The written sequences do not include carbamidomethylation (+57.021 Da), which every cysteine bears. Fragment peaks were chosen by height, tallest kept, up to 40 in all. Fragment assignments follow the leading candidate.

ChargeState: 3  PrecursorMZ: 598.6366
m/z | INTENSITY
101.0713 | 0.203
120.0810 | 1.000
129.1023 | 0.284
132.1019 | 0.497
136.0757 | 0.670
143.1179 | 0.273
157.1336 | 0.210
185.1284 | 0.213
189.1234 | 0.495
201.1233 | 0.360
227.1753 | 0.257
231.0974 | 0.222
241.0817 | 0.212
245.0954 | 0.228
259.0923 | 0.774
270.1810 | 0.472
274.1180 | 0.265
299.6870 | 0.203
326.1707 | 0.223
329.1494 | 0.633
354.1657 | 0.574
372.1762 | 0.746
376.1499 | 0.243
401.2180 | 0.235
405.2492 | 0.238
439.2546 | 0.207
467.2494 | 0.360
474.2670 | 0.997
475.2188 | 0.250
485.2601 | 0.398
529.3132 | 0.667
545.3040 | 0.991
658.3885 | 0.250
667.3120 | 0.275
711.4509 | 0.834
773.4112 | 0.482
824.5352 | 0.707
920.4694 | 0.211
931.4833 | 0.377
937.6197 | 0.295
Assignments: 474.2670 y5, 545.3040 y6, 658.3885 y7, 773.4112 y8, 931.4833 y10, 129.1023 y1-H2O, 201.1233 y2-NH3, 376.1499 b3-H2O, 475.2188 b4-H2O, 101.0713 imm. Q, 136.0757 imm. Y
ID: EYTVEQLSADLAGAQAK
Certainty: 90%
Mods: none; Theoretical neutral mass: 1792.8843 Da; Precursor mass error: +2.0 ppm; Matched intensity: 30%; Order taken from the database: E1-L7, S8-A9, G13-K17

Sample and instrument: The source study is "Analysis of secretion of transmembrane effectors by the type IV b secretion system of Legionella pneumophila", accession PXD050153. Origin (species): Legionella pneumophila. The digestion used trypsin. Acquisition: HCD on Q Exactive.